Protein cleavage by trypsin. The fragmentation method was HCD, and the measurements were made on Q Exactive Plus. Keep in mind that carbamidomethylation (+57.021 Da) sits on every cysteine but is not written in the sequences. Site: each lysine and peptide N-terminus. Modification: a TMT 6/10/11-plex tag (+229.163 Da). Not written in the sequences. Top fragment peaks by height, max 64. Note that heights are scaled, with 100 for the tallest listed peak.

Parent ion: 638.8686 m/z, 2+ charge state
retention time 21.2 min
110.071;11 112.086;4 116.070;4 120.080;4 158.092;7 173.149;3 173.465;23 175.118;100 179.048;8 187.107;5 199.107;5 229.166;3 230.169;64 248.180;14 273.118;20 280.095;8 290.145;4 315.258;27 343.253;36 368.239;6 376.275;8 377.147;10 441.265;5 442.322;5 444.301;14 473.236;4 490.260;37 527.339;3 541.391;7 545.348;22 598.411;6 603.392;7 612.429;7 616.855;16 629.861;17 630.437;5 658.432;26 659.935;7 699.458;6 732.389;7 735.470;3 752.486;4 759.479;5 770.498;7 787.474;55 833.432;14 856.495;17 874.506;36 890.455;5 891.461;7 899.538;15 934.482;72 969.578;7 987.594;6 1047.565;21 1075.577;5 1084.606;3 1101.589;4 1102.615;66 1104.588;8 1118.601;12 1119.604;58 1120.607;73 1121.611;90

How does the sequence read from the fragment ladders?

Precursor at m/z 638.8686 and 2+, hence neutral mass 1275.723 Da.

Starting from water plus a proton (19.018), the y series reads from the C-terminus:
y1 175.118: +156.100 = R
y2 290.145: +115.027 = D
y4 490.260: +200.115 = tentatively L/I + S, or T + V, order unknown
y6 732.389: +242.129 = tentatively E + L/I, order unknown
y7 833.432: +101.043 = T
y8 934.482: +101.050 = T
Taking the last y ion from MH+ leaves 342.25 = L/I with the terminal +229.16

b series | from N-terminus | start H+ (1.007):
b1 343.253: +342.246 = L/I with the terminal +229.16
b2 444.301: +101.048 = T
b3 545.348: +101.047 = T
b4 658.432: +113.084 = L/I
b5 787.474: +129.042 = E
b6 874.506: +87.032 = S
b7 987.594: +113.088 = L/I
b8 1102.615: +115.021 = D
Whole peptide (MH+, less water) minus the last b ion: 156.10 = R

The assignment is ITTIESIDR, and calculation gives its mass as 1275.724 Da. Telling L from I takes more than these masses.

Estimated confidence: high, 99%
Interpreted peaks:
mz,ion
175.118,y1
290.145,y2
490.260,y4
732.389,y6
833.432,y7
934.482,y8
343.253,b1
444.301,b2
545.348,b3
658.432,b4
787.474,b5
874.506,b6
987.594,b7
1102.615,b8
158.092,y1-17
273.118,y2-17
473.236,y4-17
527.339,b3-18
856.495,b6-18
969.578,b7-18
1084.606,b8-18
315.258,a1
630.437,a4
759.479,a5
629.861,precursor-18^2
112.086,imm(R-17)
230.169,intact tag